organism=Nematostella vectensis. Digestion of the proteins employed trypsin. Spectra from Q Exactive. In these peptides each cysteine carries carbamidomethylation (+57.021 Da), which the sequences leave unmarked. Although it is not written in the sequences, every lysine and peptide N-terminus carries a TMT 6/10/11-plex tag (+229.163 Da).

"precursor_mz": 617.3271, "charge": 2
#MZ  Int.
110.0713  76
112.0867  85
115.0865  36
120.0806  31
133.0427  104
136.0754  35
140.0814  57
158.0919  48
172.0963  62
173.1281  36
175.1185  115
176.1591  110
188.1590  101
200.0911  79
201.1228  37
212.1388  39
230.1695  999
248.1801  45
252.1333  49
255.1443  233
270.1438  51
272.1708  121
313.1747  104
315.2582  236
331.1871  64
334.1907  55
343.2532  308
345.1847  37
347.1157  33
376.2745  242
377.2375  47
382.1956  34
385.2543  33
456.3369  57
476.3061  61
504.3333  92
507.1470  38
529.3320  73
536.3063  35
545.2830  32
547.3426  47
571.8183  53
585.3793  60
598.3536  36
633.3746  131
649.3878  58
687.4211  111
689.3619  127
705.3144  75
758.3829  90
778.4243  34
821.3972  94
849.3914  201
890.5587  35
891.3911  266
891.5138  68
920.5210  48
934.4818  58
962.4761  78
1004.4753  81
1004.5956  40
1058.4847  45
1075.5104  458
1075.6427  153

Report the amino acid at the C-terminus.
It is arginine (R).

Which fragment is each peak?
175.1185	y1 +R
272.1708	y2 +P
385.2543	y3 +L
545.2830	y4 +C
705.3144	y5 +C
891.3911	y6 +W
343.2532	b1 +I
529.3320	b2 +W
689.3619	b3 +C
849.3914	b4 +C
962.4761	b5 +L
158.0919	y1-NH3
255.1443	y2-NH3
315.2582	a1
821.3972	a4
934.4818	a5
507.1470	WCC internal
112.0867	immonium R-NH3
133.0427	immonium C(cam)
230.1695	whole tag

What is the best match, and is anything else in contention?
IWCCLPR
Reliability: firm, 99%

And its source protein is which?
Calpain-6 (NEMVEDRAFT_v1g191580, A7SN59), residues 506 to 512.

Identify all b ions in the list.
b1, b2, b3, b4 and b5.

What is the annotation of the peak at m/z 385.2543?
What appears at m/z 385.2543 is y3, namely the last 3 residues (LPR), charge 1+.

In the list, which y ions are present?
y1, y2, y3, y4, y5 and y6.